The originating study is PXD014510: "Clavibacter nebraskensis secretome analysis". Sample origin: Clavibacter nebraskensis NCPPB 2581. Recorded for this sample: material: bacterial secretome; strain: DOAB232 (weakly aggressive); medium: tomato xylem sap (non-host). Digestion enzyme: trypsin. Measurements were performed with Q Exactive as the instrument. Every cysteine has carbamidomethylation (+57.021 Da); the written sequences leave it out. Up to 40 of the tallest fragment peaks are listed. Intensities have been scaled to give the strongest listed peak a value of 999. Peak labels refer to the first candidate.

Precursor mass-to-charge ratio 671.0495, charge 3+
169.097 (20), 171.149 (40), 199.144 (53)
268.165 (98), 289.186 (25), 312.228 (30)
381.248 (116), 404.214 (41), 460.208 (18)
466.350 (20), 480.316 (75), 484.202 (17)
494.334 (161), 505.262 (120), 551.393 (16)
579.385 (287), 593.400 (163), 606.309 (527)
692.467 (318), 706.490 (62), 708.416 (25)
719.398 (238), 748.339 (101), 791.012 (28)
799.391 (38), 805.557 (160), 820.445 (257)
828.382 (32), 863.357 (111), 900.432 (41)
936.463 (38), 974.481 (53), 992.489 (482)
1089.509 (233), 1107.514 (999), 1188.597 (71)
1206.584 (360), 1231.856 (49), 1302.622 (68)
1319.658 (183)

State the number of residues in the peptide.
Length: 20 residues.

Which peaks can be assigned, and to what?
* 289.186 = y3
* 404.214 = y4
* 505.262 = y5
* 606.309 = y6
* 719.398 = y7
* 820.445 = y8
* 992.489 = y10
* 1107.514 = y11
* 1206.584 = y12
* 1319.658 = y13
* 199.144 = b2
* 312.228 = b3
* 480.316 = b5
* 579.385 = b6
* 692.467 = b7
* 805.557 = b8
* 974.481 = y10-H2O
* 1089.509 = y11-H2O
* 171.149 = a2
* 551.393 = a6
* 169.097 = PA internal
* 268.165 = PAV internal
* 381.248 = VLPA internal
* 494.334 = PAVLL internal
* 593.400 = PAVLLV internal

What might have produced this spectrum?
{"VVLPAVLLVDGDTITTDAAK": "99%"}

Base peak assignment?
For m/z 1107.514, the assignment is y11: the last 11 residues (DGDTITTDAAK), charge 1+.